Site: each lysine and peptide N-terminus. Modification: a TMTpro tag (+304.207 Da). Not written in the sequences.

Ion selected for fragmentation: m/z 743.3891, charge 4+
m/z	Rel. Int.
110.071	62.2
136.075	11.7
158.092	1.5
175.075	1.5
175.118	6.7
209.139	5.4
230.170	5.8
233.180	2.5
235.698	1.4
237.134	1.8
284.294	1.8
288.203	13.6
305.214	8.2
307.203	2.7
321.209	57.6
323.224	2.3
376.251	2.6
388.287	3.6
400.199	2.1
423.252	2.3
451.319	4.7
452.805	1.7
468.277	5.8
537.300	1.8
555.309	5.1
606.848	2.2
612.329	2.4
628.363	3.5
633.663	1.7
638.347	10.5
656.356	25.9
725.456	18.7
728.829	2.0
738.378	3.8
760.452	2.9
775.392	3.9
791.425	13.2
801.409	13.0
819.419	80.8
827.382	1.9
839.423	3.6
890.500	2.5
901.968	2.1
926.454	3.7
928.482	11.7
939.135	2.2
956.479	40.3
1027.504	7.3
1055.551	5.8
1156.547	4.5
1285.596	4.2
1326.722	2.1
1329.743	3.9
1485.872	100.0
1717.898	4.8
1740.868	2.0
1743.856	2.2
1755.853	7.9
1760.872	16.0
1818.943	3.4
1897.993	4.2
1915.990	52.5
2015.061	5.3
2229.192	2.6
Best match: YSTYHVPTKEETSTSYAELR
Confidence: 99%
PTMs: only the fixed ones; Mass error: +0.2 ppm; Backbone bonds with an ion: 16 of 19; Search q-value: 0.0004; Protein: Titin (Ttn, A2ASS6); Protein positions: 33949-33968; Protein's organism: Mus musculus; Measured neutral mass: 2969.527 Da; Order not shown by the fragments: S15-E18
Fragment ions:
m/z 110.071: H immonium
m/z 136.075: Y immonium
m/z 158.092: y1-NH3
m/z 175.118: y1
m/z 209.139: int. HV-CO
m/z 237.134: int. HV
m/z 288.203: y2
m/z 305.214: whole tag
m/z 400.199: int. YHV
m/z 468.277: b1
m/z 537.300: b2-H2O
m/z 555.309: b2
m/z 628.363: a3
m/z 638.347: b3-H2O
m/z 656.356: b3
m/z 738.378: y6
m/z 760.452: int. PTKE
m/z 791.425: a4
m/z 801.409: b4-H2O
m/z 819.419: b4
m/z 839.423: y7
m/z 926.454: y8
m/z 928.482: a5
m/z 956.479: b5
m/z 1027.504: y9
m/z 1055.551: b6
m/z 1156.547: y10
m/z 1285.596: y11
m/z 1717.898: y12
m/z 1818.943: y13
m/z 1897.993: y14-H2O
m/z 1915.990: y14
m/z 2015.061: y15

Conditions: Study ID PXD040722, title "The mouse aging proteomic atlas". Taxonomy: Mus musculus. Digestion protease: trypsin. Which instrument? Orbitrap Fusion Lumos.